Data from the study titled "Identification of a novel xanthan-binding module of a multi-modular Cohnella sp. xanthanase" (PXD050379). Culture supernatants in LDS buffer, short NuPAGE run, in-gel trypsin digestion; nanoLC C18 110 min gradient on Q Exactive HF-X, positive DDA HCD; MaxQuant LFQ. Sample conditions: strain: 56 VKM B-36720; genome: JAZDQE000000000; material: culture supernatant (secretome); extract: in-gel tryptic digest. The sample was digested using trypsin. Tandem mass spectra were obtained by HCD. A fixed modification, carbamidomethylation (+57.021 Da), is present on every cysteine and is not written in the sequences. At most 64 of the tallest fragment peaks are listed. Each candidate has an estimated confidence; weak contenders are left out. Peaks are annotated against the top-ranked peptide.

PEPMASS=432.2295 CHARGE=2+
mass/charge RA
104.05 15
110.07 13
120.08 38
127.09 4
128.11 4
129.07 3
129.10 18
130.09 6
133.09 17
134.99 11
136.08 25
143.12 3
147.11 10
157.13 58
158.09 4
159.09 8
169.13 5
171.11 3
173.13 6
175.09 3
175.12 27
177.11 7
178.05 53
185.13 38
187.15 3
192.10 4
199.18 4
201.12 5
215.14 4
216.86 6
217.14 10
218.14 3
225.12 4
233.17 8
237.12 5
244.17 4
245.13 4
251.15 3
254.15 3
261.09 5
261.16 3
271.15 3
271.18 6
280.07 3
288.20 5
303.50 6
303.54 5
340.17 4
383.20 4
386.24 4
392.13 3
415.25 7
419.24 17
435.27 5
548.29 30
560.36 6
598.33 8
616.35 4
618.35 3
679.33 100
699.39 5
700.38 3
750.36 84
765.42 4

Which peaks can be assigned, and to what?
104.05 -> Imm-M, 157.13 -> a2+, 158.09 -> y1-NH3+, 175.12 -> y1+, 185.13 -> b2+, 217.14 -> ML-CO internal, 245.13 -> ML internal, 261.09 -> ME internal, 271.18 -> y2-NH3+, 288.20 -> y2+, 340.17 -> y5++, 392.13 -> MEM internal, 419.24 -> y3+, 548.29 -> y4+, 679.33 -> y5+, 750.36 -> y6+

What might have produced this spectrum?
- IAMEMLR: 99%